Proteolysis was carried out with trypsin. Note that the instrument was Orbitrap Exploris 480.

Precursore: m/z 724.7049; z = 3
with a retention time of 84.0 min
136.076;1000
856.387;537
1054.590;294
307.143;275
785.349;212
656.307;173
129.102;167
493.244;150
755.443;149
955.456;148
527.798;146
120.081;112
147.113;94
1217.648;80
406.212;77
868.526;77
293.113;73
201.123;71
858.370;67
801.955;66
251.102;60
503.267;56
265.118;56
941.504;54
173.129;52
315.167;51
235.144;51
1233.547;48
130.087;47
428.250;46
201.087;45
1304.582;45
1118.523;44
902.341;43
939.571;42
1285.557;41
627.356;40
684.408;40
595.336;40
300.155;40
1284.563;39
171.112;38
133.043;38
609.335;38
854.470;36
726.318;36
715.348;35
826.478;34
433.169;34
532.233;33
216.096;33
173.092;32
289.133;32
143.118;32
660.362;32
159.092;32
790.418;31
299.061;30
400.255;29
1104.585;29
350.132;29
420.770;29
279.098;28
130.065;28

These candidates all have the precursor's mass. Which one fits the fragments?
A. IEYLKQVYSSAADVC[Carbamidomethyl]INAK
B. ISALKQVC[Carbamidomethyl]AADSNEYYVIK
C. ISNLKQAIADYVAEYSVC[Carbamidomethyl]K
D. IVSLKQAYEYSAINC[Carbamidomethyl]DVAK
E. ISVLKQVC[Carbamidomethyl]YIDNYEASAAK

Option C: ISNLKQAIADYVAEYSVC[Carbamidomethyl]K. How many b and y ions does each candidate match? 1 for A, 2 for B, 22 for C, 1 for D and 3 for E.

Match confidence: confident, 99%
Assignments: 136.076 imm(Y), 856.387 y(7), 1054.590 b(10), 307.143 y(2), 785.349 y(6), 656.307 y(5), 129.102 y(1)-H2O, 493.244 y(4), 755.443 b(7), 955.456 y(8), 527.798 b(10)^2+, 147.113 y(1), 1217.648 b(11), 406.212 y(3), 868.526 b(8), 293.113 int EY, 201.123 b(2), 251.102 int YS, 265.118 int EY-CO, 173.129 a(2), 315.167 b(3), 1233.547 y(10), 130.087 y(1)-NH3, 428.250 b(4), 201.087 int AE, 1304.582 y(11), 1118.523 y(9), 939.571 b(9), 684.408 b(6), 300.155 int IAD, 171.112 int VA, 133.043 imm(C(cam)), 609.335 b(11)^2+, 173.092 int AE-CO, 289.133 y(2)-H2O, 143.118 int VA-CO, 400.255 a(4), 350.132 int ADY, 279.098 int DY